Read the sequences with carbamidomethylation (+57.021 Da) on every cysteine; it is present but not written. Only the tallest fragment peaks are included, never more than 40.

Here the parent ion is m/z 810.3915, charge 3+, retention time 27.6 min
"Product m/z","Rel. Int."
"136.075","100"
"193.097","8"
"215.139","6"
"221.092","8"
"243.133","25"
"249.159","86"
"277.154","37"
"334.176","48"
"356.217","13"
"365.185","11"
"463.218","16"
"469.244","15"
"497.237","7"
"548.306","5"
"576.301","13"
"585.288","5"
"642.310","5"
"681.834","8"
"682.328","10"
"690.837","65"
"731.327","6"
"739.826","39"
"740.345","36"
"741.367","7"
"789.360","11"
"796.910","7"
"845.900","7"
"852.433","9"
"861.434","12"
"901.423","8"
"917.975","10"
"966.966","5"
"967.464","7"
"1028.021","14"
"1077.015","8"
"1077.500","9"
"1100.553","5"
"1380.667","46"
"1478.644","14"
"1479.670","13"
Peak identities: imm. Y 136.075, internal GY-CO 193.097, internal LE-CO 215.139, internal GY 221.092, internal LE 243.133, a2+ 249.159, b2+ 277.154, b3+ 334.176, internal LEI 356.217, y3+ 365.185, internal GYLE 463.218, a4+ 469.244, b4+ 497.237, y10-H3PO4++ 585.288, y11-H3PO4++ 642.310, y12-H3PO4++ 690.837, y12++ 739.826, y13++ 789.360, y14-H3PO4++ 796.910, y14++ 845.900, y15-H3PO4++ 861.434, y15-H2O++ 901.423, y16-H3PO4++ 917.975, y16++ 966.966, y16++ 13C 967.464, y18-H3PO4++ 1028.021, y18++ 1077.015, y9+ 1100.553, y12-H3PO4+ 1380.667, y12+ 1478.644
Peptide: YLGYLEIVPNS(ph)AEERLHSMK
Probability: 95%
Theoretical neutral mass: 2428.1498 Da; Error: +1.2 ppm; Intensity explained: 85%; Backbone bonds with an ion: 8 of 19; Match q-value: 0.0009

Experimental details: The digestion used trypsin. Instrument = Orbitrap Exploris 480.